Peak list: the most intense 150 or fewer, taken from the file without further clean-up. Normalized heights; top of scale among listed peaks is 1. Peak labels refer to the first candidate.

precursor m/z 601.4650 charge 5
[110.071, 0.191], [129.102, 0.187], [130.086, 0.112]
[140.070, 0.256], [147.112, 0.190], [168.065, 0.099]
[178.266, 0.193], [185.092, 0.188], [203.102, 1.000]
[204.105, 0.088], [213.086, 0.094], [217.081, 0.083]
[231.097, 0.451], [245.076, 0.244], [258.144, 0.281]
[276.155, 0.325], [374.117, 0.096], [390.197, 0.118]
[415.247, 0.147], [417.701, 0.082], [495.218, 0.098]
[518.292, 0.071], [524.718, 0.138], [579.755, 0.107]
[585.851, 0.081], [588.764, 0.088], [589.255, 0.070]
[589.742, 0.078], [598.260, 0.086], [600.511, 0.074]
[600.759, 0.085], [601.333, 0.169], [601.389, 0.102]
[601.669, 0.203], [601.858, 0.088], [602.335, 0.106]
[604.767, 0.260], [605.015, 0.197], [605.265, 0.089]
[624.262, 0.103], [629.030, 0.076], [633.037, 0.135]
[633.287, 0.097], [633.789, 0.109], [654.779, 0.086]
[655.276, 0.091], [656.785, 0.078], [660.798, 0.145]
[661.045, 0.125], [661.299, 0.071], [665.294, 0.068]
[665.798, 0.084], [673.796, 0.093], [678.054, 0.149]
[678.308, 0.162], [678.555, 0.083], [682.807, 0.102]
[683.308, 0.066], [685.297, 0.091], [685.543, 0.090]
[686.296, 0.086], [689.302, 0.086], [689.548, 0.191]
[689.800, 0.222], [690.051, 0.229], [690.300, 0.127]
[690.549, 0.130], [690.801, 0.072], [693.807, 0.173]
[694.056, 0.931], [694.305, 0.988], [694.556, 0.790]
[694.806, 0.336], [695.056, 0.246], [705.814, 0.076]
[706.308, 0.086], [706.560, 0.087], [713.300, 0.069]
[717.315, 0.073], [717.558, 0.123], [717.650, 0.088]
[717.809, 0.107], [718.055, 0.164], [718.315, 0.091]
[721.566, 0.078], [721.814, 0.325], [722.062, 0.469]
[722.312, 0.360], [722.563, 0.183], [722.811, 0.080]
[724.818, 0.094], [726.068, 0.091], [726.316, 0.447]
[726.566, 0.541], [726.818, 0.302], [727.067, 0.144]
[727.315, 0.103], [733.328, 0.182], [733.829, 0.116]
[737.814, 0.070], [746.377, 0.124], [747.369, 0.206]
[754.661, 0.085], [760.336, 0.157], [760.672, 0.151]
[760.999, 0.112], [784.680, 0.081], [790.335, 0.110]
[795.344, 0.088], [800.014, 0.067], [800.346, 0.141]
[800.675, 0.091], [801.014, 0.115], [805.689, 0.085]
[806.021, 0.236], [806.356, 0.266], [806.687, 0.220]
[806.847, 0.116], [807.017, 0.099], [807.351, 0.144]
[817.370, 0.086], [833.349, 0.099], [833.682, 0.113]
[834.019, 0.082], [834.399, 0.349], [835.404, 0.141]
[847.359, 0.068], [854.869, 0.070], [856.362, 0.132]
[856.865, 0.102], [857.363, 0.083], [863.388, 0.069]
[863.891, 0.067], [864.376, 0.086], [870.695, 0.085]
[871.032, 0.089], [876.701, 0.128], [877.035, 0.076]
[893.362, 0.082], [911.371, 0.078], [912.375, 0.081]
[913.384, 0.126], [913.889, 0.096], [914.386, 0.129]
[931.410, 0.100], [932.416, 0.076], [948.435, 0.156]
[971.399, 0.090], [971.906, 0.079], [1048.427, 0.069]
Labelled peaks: 147.112: y1, 276.155: y2, 390.197: y3, 518.292: y4, 747.369: y6, 834.399: y7, 417.701: y7++, 948.435: y8, 588.764: y10++, 682.807: y12++, 733.328: y13++, 806.847: y14++, 863.388: y15++, 717.315: y19+++, 760.336: y20+++, 806.021: y21+++, 231.097: b2, 914.386: b16++, 971.399: b17++, 129.102: y1-H2O, 130.086: y1-NH3, 258.144: y2-H2O, 817.370: y7-NH3, 931.410: y8-NH3, 579.755: y10-H2O++, 673.796: y12-H2O++, 724.818: y13-NH3++, 854.869: y15-NH3++, 213.086: b2-H2O, 203.102: a2, 374.117: EDE internal, 495.218: DEIH internal, 110.071: imm. H, 204.105: a2 isotope, 683.308: y12++ isotope, 717.650: y19+++ isotope, 733.829: y13++ isotope, 760.672: y20+++ isotope, 806.356: y21+++ isotope, 806.687: y21+++ 2nd isotope, 807.017: y21+++ 3rd isotope, 807.351: y14++ isotope, 835.404: y7 isotope, 863.891: y15++ isotope, 932.416: y8-NH3 isotope, 971.906: b17++ isotope
Best match: TEDEIHEDTAHLM[Oxidation]TTSNNNSNN[Deamidated]KNEK (0.65); or TEDEIHEDTAHLM[Oxidation]TTSNNNSN[Deamidated]NKNEK (0.25)
Positional isomers that this scan does not fully resolve.
Precursor neutral mass: 3002.289 Da

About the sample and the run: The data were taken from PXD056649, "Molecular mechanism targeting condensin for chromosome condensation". Sample: Saccharomyces cerevisiae. The sample: material: recombinant Sgo1 (350-590) with Ycg1 (6-932, delta 499-555)-Brn1 (384-529); treatment: BS3 crosslinking; extract: gel band, trypsin digest. enzyme=trypsin. Mass spectrometer: Orbitrap Fusion Lumos.